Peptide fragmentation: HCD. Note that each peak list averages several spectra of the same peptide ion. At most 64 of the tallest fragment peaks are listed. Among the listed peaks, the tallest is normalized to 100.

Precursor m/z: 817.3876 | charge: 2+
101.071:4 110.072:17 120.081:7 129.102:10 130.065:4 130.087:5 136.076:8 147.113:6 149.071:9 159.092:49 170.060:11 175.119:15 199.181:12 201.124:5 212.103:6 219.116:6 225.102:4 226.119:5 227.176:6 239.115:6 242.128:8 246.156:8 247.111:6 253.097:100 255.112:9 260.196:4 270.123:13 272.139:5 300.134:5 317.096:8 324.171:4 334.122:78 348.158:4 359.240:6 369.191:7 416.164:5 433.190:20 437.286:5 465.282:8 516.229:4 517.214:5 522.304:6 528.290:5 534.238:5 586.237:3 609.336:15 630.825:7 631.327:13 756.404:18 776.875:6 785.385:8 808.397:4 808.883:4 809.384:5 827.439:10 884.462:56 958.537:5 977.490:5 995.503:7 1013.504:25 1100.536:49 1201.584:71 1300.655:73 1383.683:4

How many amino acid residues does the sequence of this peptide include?
It has 14 residues.

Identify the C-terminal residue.
Arginine (R)

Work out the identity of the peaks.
{"y1": 175.119, "y2": 246.156, "y3": 359.240, "y4": 522.304, "y5": 609.336, "y6": 756.404, "y7": 827.439, "y8": 884.462, "y9": 1013.504, "y10": 1100.536, "y11": 1201.584, "y12": 1300.655, "b2": 334.122, "b3": 433.190, "b4": 534.238, "y9-H2O": 995.503, "y13-CH4SO": 1383.683, "b2-CH4SO": 270.123, "b3-CH4SO": 369.191, "b4-H2O": 516.229, "precursor-CH4SO 2+": 785.385, "internal-VT": 201.124, "internal-AF": 219.116, "internal-M[Oxidation]V": 247.111, "internal-M[Oxidation]VT": 348.158, "imm. F": 120.081, "imm. Y": 136.076, "imm. W": 159.092}

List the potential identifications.
WM[Oxidation]VTSEGAFSYLAR
Estimated probability: 95%

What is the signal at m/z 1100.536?
The ion at m/z 1100.536 is y10, corresponding to the last 10 residues (SEGAFSYLAR), charge 1+.

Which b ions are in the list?
b2, b3 and b4.

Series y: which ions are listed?
y1, y2, y3, y4, y5, y6, y7, y8, y9, y10, y11 and y12.